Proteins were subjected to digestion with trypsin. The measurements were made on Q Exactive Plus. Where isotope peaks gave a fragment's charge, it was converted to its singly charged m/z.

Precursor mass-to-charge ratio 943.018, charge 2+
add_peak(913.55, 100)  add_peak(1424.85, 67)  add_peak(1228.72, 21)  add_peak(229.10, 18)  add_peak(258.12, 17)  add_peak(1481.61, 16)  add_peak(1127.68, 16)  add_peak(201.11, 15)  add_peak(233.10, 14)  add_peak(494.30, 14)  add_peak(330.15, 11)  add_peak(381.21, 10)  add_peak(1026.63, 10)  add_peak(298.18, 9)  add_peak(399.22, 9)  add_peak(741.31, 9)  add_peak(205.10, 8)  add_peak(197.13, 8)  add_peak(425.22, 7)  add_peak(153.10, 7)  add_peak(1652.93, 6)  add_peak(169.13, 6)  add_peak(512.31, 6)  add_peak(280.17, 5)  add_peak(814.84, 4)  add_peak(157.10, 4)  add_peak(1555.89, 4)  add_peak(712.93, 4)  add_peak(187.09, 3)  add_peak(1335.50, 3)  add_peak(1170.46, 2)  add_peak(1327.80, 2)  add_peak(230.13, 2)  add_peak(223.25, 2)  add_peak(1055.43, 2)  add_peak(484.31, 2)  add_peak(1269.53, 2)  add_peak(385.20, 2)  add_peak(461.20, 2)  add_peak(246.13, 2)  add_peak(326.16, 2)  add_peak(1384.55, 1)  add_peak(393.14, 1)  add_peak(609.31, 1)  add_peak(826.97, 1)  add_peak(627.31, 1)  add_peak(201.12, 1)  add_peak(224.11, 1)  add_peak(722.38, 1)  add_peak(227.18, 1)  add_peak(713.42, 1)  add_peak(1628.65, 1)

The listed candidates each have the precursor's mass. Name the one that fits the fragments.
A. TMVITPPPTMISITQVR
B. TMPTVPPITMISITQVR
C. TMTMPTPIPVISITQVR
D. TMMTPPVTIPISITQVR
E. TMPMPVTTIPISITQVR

Option E.

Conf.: 99%
Explained peaks: 913.55 y8, 1424.85 y13, 1228.72 y11, 229.10 internal MP, 1127.68 y10, 201.11 internal MP-CO, 233.10 b2, 330.15 b3, 1026.63 y9, 298.18 internal PVT, 399.22 internal PVTT, 205.10 a2, 197.13 internal PV, 425.22 internal PMPV, 1652.93 y15, 169.13 internal PV-CO, 512.31 internal PVTTI, 280.17 internal PVT-H2O, 1555.89 y14, 712.93 y13 2+, 1327.80 y12, 461.20 b4, 326.16 internal PMP, 826.97 y15 2+, 627.31 internal PMPVTT, 201.12 internal VT